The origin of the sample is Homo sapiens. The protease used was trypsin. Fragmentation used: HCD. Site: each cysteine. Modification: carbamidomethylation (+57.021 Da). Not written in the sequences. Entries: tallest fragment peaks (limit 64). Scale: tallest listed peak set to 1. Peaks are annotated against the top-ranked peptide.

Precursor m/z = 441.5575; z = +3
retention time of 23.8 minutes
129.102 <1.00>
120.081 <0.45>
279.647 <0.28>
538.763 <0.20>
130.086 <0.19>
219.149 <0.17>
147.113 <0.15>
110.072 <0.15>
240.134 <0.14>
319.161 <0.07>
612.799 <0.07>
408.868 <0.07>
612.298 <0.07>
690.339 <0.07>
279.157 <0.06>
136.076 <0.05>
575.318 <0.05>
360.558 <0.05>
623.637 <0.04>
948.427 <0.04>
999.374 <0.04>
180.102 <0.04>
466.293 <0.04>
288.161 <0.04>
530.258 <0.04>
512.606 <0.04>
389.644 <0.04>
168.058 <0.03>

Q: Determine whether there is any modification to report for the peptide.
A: Yes. To report: deamidation on N6.

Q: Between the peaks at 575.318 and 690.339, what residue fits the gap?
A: The spacing of 115.021 matches asparagine (N) with deamidation, whose residue mass is 115.027.

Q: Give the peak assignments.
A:
120.08  immonium F
129.10  y1-H2O
130.09  y1-NH3
147.11  y1
219.15  a2
279.16  y5-H2O++
279.65  y5-NH3++
288.16  y5++
319.16  y3
538.76  y9++
575.32  y5
612.30  y10++
612.80  y10++ isotope
690.34  y6
948.43  y8

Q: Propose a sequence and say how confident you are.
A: VFKEEN[Deamidated]QKGDK
Match probability: 0.95

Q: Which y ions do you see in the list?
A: y1, y3, y5, y6, y8, y9 and y10.

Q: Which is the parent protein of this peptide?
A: Bcl-2-associated transcription factor 1 (BCLAF1, Q9NYF8), residues 674 to 684.

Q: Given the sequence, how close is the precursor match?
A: Taking 441.5577 as the calculated m/z, the error equals -0.5 ppm.